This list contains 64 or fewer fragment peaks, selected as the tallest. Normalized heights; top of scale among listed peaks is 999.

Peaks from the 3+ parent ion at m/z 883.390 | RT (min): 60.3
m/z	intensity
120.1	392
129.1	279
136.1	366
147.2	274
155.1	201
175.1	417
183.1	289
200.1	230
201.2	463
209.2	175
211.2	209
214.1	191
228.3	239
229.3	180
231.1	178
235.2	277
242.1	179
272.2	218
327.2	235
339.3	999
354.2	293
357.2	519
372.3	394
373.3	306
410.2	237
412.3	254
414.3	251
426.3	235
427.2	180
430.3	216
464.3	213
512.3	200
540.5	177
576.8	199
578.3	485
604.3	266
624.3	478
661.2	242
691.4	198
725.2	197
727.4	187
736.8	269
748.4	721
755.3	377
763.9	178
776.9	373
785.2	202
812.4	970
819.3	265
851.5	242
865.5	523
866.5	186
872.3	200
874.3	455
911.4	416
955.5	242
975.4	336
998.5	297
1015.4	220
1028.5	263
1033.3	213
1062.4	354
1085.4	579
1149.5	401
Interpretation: EVQVPHEVDFM(ox)TASSYGSGM(ox)STTR 0.99
Elemental formula: C110H170N30O42S2; Calculated monoisotopic mass: 2647.1530 Da; Intensity explained: 30%; Order not shown by the fragments: E1-Q3, V4-E7, V8-M11, T12-A13, S18-M20, S21-T23
Matched peaks: imm. F = 120.1; imm. Y = 136.1; y1 = 175.1; a2 = 201.2; b2-H2O = 211.2; b3 = 357.2; b7^2 = 410.2; y4 = 464.3; y13^2 = 661.2; y7 = 755.3; y8 = 812.4; b7 = 819.3; y9 = 975.4; b9-H2O = 1015.4; y10 = 1062.4; y11 = 1149.5

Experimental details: Sample conditions: organism: Salmonella enterica serovar Typhimurium; material: cells; medium: M9CA medium with glucose. enzyme=trypsin. Measured on Orbitrap Fusion Lumos. Low-resolution MS/MS; allow 0.5 m/z on fragment masses.